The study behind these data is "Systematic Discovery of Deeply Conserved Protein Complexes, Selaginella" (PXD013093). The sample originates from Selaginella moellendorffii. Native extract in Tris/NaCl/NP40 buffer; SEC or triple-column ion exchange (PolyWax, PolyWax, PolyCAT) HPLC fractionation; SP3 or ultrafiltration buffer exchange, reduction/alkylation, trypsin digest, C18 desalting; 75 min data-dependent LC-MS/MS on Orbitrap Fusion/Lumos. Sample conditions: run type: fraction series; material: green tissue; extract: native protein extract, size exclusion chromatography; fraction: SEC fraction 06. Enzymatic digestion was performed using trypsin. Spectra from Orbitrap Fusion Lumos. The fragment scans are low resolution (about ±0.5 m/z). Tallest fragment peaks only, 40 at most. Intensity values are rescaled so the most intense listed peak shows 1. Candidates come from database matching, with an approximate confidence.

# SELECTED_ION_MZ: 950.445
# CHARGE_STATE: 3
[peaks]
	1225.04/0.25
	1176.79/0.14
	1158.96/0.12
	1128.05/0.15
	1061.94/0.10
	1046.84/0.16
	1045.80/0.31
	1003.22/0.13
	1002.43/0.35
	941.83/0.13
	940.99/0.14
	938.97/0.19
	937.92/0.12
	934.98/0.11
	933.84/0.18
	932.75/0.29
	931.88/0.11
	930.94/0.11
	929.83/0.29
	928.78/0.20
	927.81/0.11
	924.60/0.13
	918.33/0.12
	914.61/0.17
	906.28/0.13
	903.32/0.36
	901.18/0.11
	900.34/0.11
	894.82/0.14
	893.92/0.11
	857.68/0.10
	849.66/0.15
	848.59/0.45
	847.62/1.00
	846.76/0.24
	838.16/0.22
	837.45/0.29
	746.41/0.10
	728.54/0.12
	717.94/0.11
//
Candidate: ENGEQAVEADM[+15.9949]DEGSLLVVPANYPSAK (confidence 60%)
Observed mass: 2848.313 Da
Annotated peaks: y8 847.62 | y8 13C 848.59 | b17^2 903.32 | b19^2 1002.43 | y10 1045.80 | b23^2 1225.04 | b16^2 846.76 | b9 or y9-H2O 928.78 | y10 13C 1046.84 | y11 1158.96 | b7 728.54 | b13^2 717.94 | b8 857.68 | y20^2 1061.94 | b14^2 746.41